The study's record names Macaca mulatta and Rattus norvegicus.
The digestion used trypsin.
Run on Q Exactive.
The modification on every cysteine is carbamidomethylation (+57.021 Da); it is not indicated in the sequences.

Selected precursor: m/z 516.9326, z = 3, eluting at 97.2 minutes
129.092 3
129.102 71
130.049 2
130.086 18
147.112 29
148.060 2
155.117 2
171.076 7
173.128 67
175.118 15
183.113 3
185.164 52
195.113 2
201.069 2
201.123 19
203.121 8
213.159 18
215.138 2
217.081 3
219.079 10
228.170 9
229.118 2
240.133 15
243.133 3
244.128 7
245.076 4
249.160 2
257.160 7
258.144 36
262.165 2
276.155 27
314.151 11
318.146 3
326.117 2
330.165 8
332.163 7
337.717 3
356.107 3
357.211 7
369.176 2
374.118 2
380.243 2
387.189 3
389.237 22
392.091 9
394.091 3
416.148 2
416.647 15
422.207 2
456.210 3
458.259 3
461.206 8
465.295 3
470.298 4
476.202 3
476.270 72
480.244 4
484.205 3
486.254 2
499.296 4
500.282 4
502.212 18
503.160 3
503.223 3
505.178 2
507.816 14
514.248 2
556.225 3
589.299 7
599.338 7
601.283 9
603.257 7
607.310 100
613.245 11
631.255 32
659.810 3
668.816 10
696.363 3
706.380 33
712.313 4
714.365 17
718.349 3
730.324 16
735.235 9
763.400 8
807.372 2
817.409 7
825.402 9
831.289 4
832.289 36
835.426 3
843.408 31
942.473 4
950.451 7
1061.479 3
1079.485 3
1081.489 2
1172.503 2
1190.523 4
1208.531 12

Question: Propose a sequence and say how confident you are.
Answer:
  LVKEEDEVMSLEK (prob. 0.99)

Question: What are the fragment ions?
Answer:
147.112,y1
276.155,y2
389.237,y3
476.270,y4
607.310,y5
706.380,y6
835.426,y7
950.451,y8
1079.485,y9
1208.531,y10
668.816,y11 2+
718.349,y12 2+
213.159,b2
470.298,b4
599.338,b5
714.365,b6
843.408,b7
422.207,b7 2+
942.473,b8
129.102,y1-H2O
130.086,y1-NH3
258.144,y2-H2O
458.259,y4-H2O
589.299,y5-H2O
817.409,y7-H2O
1061.479,y9-H2O
1190.523,y10-H2O
659.810,y11-H2O 2+
825.402,b7-H2O
185.164,a2
173.128,internal-SL-CO
183.113,internal-SL-H2O
201.069,internal-MS-H2O
201.123,internal-SL
215.138,internal-LE-CO
217.081,internal-ED-CO
219.079,internal-MS
228.170,internal-VK
229.118,internal-EV
243.133,internal-LE
245.076,internal-ED
314.151,internal-MSL-H2O
318.146,internal-VMS
330.165,internal-SLE
332.163,internal-MSL
356.107,internal-EED-H2O
357.211,internal-VKE
369.176,internal-KEE-H2O
374.118,internal-EED
387.189,internal-KEE
461.206,internal-MSLE
486.254,internal-VKEE
502.212,internal-KEED
503.160,internal-EEDE

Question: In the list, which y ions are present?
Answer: y1, y2, y3, y4, y5, y6, y7, y8, y9, y10, y11 and y12.

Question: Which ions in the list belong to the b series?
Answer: b2, b4, b5, b6, b7 and b8.